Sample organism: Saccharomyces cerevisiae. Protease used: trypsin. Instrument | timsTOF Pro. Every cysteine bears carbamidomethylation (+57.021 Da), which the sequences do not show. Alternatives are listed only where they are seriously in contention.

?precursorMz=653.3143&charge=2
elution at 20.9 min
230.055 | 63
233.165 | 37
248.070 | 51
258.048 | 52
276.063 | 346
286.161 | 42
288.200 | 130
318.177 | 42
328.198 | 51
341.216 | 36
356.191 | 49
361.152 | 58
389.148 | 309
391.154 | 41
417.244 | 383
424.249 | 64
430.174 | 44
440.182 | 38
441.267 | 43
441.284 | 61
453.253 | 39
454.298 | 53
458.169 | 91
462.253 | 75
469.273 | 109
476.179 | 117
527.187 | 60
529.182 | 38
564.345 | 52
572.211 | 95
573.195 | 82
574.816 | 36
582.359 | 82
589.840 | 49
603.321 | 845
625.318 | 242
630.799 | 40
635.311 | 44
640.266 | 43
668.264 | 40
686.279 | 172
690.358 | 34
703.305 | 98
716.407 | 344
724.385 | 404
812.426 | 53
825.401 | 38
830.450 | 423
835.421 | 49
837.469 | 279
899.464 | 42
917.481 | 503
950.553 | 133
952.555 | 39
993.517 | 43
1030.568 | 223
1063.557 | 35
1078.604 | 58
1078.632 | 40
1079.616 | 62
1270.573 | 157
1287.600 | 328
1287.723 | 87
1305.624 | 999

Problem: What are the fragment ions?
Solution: {"288.200": "y2 +IR", "417.244": "y3 +E", "603.321": "y4 +W", "716.407": "y5 +L", "830.450": "y6 +N", "917.481": "y7 +S", "1030.568": "y8 +L", "276.063": "b2 +CD", "389.148": "b3 +L", "476.179": "b4 +S", "703.305": "b6 +NL", "899.464": "y7-H2O", "458.169": "b4-H2O", "572.211": "b5-H2O", "573.195": "b5-NH3", "686.279": "b6-NH3", "248.070": "a2", "361.152": "a3", "1305.624": "p"}

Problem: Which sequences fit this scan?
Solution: CDLSNLWEIR (confidence 0.99)

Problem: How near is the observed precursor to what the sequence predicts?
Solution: Using the theoretical m/z of 653.3164, one obtains an error of -3.3 ppm.

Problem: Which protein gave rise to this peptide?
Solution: Uncharacterized oxidoreductase YNL181W (PBR1, P53878), residues 113 to 122.

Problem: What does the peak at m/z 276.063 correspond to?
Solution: m/z 276.063 is b2: the first 2 residues (CD), charge 1+.